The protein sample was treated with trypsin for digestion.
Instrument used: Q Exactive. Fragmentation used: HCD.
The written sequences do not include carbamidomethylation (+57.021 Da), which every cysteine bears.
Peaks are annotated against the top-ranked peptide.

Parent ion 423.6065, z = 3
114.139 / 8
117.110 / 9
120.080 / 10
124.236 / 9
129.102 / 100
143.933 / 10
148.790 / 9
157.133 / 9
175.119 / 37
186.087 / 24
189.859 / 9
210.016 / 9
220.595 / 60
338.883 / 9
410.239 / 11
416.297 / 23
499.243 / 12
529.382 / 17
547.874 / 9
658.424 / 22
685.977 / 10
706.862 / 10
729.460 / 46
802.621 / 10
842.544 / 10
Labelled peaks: y1 = 175.12; y3 = 416.30; y4 = 529.38; y5 = 658.42; y6 = 729.46; y7 = 842.54; b4-NH3 = 410.24
Proposed peptide: IKANIAEILKR
How sure: 0.98
Modifications: none; Elemental formula: C57H105N17O15; Precursor error: +0.1 ppm; Intensity explained: 34%; Order not fixed by the main ion series: I1-N4, L9-K10